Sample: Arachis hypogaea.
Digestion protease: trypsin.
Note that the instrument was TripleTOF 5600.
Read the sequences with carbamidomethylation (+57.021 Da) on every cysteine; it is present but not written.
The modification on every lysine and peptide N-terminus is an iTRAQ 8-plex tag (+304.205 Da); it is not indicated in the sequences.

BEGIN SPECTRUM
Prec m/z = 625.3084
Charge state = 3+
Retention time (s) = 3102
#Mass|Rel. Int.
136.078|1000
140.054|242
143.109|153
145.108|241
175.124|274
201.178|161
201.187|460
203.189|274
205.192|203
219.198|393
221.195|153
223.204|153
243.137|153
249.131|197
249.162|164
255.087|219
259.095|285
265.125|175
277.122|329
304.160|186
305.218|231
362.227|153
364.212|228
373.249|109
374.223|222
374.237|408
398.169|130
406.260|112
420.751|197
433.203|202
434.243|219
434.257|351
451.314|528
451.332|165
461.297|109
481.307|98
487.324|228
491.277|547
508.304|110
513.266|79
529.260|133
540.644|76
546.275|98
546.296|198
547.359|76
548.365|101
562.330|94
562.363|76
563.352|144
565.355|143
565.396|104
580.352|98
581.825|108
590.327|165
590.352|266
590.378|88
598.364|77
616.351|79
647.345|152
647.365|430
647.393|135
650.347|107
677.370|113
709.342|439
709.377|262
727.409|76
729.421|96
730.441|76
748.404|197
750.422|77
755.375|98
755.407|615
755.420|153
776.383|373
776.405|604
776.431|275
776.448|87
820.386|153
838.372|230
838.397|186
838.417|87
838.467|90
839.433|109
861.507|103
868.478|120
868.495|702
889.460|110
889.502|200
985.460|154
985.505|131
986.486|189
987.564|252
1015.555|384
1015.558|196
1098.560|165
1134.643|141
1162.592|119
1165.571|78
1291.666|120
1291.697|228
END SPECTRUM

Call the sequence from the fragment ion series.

Charge 3+ and m/z 625.3084 put the neutral mass of the precursor at 1872.903 Da.

From a start of water plus a proton (19.018), the y ions read from the C-terminal end:
y2 304.160: +285.142 = perhaps E + R, or V + W (order unknown)
y3 433.203: +129.043 = E
y4 546.296: +113.093 = L/I
y5 709.342: +163.046 = Y
y6 838.397: +129.055 = E
y7 985.460: +147.063 = F
y8 1098.560: +113.100 = L/I
Subtract the last y ion from the whole peptide (MH+): 775.35 = a gap of unknown composition

b fragments, read from the N-terminus, starting with one proton (1.007):
b1 434.257: +433.250 = E with the terminal +304.21
b2 491.277: +57.020 = G
b3 590.352: +99.075 = V
b4 647.365: +57.013 = G
b5 776.405: +129.040 = E
b6 889.502: +113.097 = L/I

Putting the steps together: EGVGELFEYLE[285.142]. This is not a full sequence. Mass does not tell L from I, so L stands for either.

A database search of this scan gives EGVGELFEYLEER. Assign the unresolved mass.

ER weighs 285.144, for the gap of 285.142.
Whole peptide: calculated 1872.941 Da, measured 1872.903.

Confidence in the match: confident, 99%
Annotated peaks: immonium Y (136.078); y2 (304.160); a1 (406.260); y3 (433.203); b1 (434.257); b2 (491.277); y4-NH3 (529.260); y4 (546.296); b3 (590.352); b4 (647.365); y5 (709.342); b5 (776.405); y6-H2O (820.386); y6 (838.397); b6 (889.502); y7 (985.460); y8 (1098.560)